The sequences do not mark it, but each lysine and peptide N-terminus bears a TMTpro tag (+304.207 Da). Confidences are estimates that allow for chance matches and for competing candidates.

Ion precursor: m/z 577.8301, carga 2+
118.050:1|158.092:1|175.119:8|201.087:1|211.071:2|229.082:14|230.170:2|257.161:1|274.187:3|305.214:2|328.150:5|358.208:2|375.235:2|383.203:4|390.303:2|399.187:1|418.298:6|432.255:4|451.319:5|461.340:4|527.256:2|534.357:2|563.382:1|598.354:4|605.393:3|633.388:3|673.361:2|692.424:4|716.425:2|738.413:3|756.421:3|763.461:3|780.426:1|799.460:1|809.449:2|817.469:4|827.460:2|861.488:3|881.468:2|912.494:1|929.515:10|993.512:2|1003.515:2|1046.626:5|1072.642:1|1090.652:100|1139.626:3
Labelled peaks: 175.119 y1 +R, 274.187 y2 +V, 375.235 y3 +T, 418.298 b1 +L, 633.388 b3 +QS, 780.426 b4 +M(ox), 881.468 b5 +T, 158.092 y1-NH3, 257.161 y2-NH3, 358.208 y3-NH3, 673.361 y6-CH4SO, 716.425 b4-CH4SO, 817.469 b5-CH4SO, 390.303 a1, 605.393 a3, 305.214 whole tag
Suggested sequence: LQSM(ox)TVR
Estimated probability: 90%
Close rivals: none in contention
Mods: oxidation on M4; Molecular formula: C42[13C]7H88N12[15N]2O15S; Theoretical neutral mass: 1153.6450 Da; Mass error: +0.6 ppm; Taxon: Mus musculus; Measured neutral mass: 1153.646 Da; Stretches of unproven order: Q2-S3

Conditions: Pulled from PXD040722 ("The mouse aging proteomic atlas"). The sample under study is from Mus musculus. The sample: strain: C57BL/6J; genotype: wild type; mixed in run: ages 6, 15, 24 and 30 months. Cleaved with trypsin. Run on Orbitrap Fusion Lumos.